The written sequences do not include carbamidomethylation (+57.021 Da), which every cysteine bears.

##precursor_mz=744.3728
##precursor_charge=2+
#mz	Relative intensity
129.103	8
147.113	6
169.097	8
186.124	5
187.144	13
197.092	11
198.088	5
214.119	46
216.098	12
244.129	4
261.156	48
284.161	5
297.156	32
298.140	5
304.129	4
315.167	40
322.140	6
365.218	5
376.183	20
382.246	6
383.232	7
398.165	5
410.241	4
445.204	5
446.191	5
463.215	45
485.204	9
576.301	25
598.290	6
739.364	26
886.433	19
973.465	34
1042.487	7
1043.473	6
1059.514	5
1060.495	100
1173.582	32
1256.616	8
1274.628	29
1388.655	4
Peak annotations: {"147.11": "y1+ +K", "261.16": "y2+ +N", "376.18": "y3+ +N[Deamidated]", "463.22": "y4+ +S", "576.30": "y5+ +L", "739.36": "y6+ +Y", "886.43": "y7+ +F", "973.47": "y8+ +S", "1060.50": "y9+ +S", "1173.58": "y10+ +L", "1274.63": "y11+ +T", "214.12": "b2+ +VN", "315.17": "b3+ +T", "129.10": "y1-H2O+", "244.13": "y2-NH3+", "445.20": "y4-H2O+", "446.19": "y4-NH3+", "1042.49": "y9-H2O+", "1043.47": "y9-NH3+", "1256.62": "y11-H2O+", "197.09": "b2-NH3+", "297.16": "b3-H2O+", "298.14": "b3-NH3+", "410.24": "b4-H2O+", "186.12": "a2+", "198.09": "NT-H2O internal", "216.10": "NT internal", "304.13": "SSF-H2O internal", "322.14": "SSF internal", "485.20": "SSFY internal"}
Interpretation: VNTLSSFYLSN[Deamidated]NK - very likely
Molecular formula: C66H102N16O23
Calculated mass: 1486.7304 Da
Error: +0.5 ppm
Bond coverage: 11 of 12
Measured neutral mass: 1486.731 Da

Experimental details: Organisms in this study: Spodoptera frugiperda and Trichoplusia ni. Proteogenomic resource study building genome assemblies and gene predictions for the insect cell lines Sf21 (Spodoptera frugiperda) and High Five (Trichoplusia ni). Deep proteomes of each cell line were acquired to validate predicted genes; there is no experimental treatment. Conditions of this sample: strain: High Five; material: cells; extract: tryptic peptides, high pH reversed-phase prefractionated; method: MaxQuant Andromeda peak list, HCD FTMS. For digestion, trypsin was used. Charge deconvolution was applied to those fragments whose charge was readable.